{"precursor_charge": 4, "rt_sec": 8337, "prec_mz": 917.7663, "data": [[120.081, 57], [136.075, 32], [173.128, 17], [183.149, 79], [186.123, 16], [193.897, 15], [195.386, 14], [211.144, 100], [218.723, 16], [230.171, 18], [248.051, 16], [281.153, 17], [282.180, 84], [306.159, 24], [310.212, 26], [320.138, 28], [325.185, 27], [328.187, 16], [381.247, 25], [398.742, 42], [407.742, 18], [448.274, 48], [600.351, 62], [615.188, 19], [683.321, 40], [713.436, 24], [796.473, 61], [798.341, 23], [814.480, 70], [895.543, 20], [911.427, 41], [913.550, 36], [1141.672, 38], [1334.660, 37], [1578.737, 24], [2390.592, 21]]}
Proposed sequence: (tmt)-ALADLTVLDFPIAVPLVLNEPINVIDTFEMR
Confidence: fairly high
Modified residues: a TMT 6/10/11-plex tag on the N-terminus | Error: +5.8 ppm | Share of listed intensity explained: 73% | Bonds covered: 10 of 30 | Protein: Apolipoprotein B (APOB, E1BNR0) | Location: 2010-2040 | Taxon: Bos taurus | Neutral mass: 3667.036 Da
Ion assignments: 306.159 -> y2; 683.321 -> y5; 798.341 -> y6; 911.427 -> y7; 1334.660 -> y11; 600.351 -> b4; 713.436 -> b5; 814.480 -> b6; 913.550 -> b7; 1141.672 -> b9; 796.473 -> b6-H2O; 895.543 -> b7-H2O; 183.149 -> PI-CO internal; 211.144 -> PI internal; 282.180 -> PIA internal; 310.212 -> VPL internal; 325.185 -> PIN internal; 328.187 -> VLD internal; 381.247 -> PIAV internal; 120.081 -> Imm-F; 230.171 -> cleaved tag

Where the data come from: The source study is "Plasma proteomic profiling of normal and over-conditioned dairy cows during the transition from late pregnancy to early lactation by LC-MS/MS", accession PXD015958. Derived from Bos taurus. Sample details: strain: Holstein; material: blood plasma. Peptides were generated by digestion with trypsin. Spectrometer: Q Exactive Plus.